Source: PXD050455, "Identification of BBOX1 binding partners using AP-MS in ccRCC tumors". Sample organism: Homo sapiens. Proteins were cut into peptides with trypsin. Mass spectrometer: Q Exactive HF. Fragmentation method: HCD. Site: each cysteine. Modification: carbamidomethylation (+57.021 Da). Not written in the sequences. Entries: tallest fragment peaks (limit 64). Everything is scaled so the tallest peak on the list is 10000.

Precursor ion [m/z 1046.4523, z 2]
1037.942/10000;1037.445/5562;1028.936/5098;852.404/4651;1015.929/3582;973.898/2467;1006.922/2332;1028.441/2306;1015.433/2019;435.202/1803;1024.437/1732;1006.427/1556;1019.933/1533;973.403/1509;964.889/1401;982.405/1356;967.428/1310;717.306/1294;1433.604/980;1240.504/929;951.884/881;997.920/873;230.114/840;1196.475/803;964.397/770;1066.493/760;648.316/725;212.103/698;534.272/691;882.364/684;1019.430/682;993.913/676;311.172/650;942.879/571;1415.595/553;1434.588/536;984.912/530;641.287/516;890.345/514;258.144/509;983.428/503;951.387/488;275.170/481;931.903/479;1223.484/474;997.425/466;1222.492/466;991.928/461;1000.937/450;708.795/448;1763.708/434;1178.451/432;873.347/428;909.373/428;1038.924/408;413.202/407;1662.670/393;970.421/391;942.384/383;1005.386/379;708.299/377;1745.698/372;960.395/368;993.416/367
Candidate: QTVTGGDSEIVDGFNVCQK + a calcium ion in place of two protons (+37.947 Da) (site open)
Assignment confidence: 0.90
Protein: Gamma-butyrobetaine dioxygenase (BBOX1, O75936); Species: Homo sapiens; Precursor neutral mass: 2090.890 Da
Matched peaks:
| m/z | ion |
|---|---|
| 1037.942 | p-NH3++ |
| 1037.445 | p-H2O++ |
| 852.404 | y7 |
| 973.898 | y18-NH3++ |
| 435.202 | y3 |
| 973.403 | y18-H2O++ |
| 967.428 | y8 |
| 717.306 | y12++ |
| 1433.604 | y12 |
| 1240.504 | b12 |
| 230.114 | b2 |
| 1066.493 | y9 |
| 648.316 | y5 |
| 212.103 | b2-H2O |
| 534.272 | y4 |
| 882.364 | y16++ |
| 311.172 | b3-H2O |
| 1415.595 | y12-H2O |
| 641.287 | b7-H2O |
| 258.144 | y2-NH3 |
| 275.170 | y2 |
| 931.903 | y17++ |
| 1223.484 | b12-NH3 |
| 1222.492 | b12-H2O |
| 708.795 | y12-NH3++ |
| 1763.708 | y16 |
| 873.347 | y16-H2O++ |
| 413.202 | b4-NH3 |
| 1662.670 | y15 |
| 708.299 | y12-H2O++ |
| 1745.698 | y16-H2O |